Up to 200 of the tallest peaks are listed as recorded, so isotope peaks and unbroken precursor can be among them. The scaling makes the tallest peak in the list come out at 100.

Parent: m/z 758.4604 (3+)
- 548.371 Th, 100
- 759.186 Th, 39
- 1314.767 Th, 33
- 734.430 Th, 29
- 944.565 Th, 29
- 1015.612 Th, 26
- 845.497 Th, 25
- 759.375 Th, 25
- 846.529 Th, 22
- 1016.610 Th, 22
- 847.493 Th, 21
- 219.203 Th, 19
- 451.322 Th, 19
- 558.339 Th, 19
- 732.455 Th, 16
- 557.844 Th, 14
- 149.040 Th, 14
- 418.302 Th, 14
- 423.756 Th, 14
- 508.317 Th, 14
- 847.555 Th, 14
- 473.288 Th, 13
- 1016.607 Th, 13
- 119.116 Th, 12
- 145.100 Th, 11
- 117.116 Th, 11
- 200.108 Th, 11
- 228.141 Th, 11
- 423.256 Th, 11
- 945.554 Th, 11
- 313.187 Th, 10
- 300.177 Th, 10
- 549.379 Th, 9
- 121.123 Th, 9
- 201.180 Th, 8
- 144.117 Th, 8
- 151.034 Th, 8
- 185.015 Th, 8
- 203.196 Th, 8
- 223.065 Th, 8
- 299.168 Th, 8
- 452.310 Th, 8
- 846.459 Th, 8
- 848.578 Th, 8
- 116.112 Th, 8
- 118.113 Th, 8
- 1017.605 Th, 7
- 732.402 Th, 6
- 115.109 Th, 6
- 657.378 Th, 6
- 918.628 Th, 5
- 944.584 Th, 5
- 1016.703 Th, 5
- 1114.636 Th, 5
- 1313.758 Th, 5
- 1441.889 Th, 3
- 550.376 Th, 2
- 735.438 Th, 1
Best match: [+304.2054]-INEAIVAVQAIIADPK[+304.2054] (very strong)
Calculated mass: 2272.3616 Da; Mass error: -1.0 ppm; Protein: RNA transcription, translation and transport factor protein (RTRAF, Q9Y224); Protein positions: 219-234; Organism: Homo sapiens; Observed mass: 2272.359 Da
Ions assigned: 115.109 reporter ion; 116.112 reporter ion; 117.116 reporter ion; 118.113 reporter ion; 119.116 reporter ion; 121.123 reporter ion; 299.168 int. AVQ; 313.187 int. QAI; 418.302 b1; 451.322 y1; 548.371 y2; 549.379 y2 isotope; 734.430 y4; 735.438 y4 isotope; 845.497 b5; 944.565 b6; 1015.612 b7; 1016.607 b7 isotope; 1016.610 b7 isotope; 1017.605 b7 2nd isotope; 1313.758 b10

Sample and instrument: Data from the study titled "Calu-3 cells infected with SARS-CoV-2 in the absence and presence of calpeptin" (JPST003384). Sample species: Homo sapiens. Conditions of this sample: strain: Calu-3; material: cells. Protease: trypsin. Mass spectrometer used: TripleTOF 5600.